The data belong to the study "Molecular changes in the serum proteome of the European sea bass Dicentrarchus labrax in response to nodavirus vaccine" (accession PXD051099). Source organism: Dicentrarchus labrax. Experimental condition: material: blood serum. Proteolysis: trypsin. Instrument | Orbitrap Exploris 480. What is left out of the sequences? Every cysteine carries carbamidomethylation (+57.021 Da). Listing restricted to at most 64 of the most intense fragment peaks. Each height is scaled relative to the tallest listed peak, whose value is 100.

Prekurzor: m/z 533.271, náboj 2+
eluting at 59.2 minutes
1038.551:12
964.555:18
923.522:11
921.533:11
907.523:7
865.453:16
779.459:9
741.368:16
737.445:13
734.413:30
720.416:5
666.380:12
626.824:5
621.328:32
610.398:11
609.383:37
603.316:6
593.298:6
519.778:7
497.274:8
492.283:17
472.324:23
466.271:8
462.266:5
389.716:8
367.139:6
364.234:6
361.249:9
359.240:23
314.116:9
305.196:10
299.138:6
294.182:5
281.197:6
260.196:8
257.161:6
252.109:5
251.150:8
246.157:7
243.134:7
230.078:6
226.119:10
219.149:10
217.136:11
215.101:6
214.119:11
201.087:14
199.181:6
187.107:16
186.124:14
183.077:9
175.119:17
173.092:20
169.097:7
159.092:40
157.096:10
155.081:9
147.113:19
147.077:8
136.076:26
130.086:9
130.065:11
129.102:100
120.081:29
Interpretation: EAMLEMTLK
Chance of being right: 99%
Modifications: none
Share of listed intensity explained: 34%
Order taken from the database: E1-A2
Fragment assignments: 147.113 y1 | 260.196 y2 | 361.249 y3 | 492.283 y4 | 621.328 y5 | 734.413 y6 | 865.453 y7 | 201.087 b2 | 129.102 y1-H2O | 130.086 y1-NH3 | 603.316 y5-H2O | 183.077 b2-H2O | 314.116 b3-H2O | 173.092 a2